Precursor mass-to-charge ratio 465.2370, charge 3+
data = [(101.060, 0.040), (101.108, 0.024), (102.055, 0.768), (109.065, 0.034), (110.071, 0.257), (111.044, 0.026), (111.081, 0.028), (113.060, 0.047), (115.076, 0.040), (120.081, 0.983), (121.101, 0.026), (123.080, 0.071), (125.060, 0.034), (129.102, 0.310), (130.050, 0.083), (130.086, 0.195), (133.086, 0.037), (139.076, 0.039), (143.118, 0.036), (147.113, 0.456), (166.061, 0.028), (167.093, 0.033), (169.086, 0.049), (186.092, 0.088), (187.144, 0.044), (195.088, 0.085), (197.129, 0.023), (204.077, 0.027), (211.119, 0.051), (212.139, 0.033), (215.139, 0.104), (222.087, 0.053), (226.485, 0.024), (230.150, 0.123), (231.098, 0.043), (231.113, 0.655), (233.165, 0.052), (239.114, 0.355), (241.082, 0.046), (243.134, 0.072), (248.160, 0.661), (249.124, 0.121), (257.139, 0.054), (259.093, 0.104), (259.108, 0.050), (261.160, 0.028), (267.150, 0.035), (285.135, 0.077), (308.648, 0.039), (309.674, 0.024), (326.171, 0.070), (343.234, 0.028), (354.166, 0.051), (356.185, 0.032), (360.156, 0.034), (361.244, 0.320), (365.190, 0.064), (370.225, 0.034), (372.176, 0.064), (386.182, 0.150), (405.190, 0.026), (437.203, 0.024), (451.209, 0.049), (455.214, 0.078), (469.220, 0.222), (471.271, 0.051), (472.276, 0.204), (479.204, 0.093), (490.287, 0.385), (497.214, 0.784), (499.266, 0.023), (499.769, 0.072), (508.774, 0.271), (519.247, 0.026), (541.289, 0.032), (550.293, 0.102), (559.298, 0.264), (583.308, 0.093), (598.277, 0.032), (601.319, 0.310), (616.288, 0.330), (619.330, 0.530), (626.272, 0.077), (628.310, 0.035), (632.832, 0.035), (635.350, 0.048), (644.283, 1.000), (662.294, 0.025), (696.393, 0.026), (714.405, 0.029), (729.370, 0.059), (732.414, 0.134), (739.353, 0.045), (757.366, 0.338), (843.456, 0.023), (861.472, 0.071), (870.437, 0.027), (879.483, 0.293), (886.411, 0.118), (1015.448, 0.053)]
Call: EFTHFLEELTK, probability 0.99
Modifications: none
Elemental formula: C65H96N14O20
Calculated mass: 1392.6925 Da
Cleavages seen: 10 of 10
Neutral mass: 1392.689 Da
Specificity: one end was not made by the enzyme
Order taken from the database: none
Annotation:
101.108 → immonium K
102.055 → a1
110.071 → immonium H
120.081 → immonium F
129.102 → y1-H2O
130.086 → y1-NH3
147.113 → y1
187.144 → internal LT-CO
197.129 → internal LT-H2O
211.119 → internal TH-CO
215.139 → internal LT
230.150 → y2-H2O
231.098 → internal EE-CO
233.165 → internal FL-CO
239.114 → internal TH
241.082 → internal EE-H2O
243.134 → internal LE
248.160 → y2
249.124 → a2
257.139 → internal HF-CO
259.093 → internal EE
259.108 → b2-H2O
261.160 → internal FL
285.135 → internal HF
343.234 → y3-H2O
354.166 → internal LEE-H2O
360.156 → b3-H2O
361.244 → y3
372.176 → internal LEE
386.182 → internal FTH
472.276 → y4-H2O
490.287 → y4
497.214 → b4-H2O
499.266 → internal THFL
499.769 → y8-H2O++
508.774 → y8++
519.247 → internal FLEE
550.293 → y9-H2O++
559.298 → y9++
601.319 → y5-H2O
619.330 → y5
632.832 → y10++
644.283 → b5-H2O
662.294 → b5
714.405 → y6-H2O
732.414 → y6
757.366 → b6-H2O
861.472 → y7-H2O
879.483 → y7
886.411 → b7-H2O
1015.448 → b8-H2O

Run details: Proteolysis was carried out with trypsin. Precursors were fragmented using HCD; instrument: Orbitrap Exploris 480.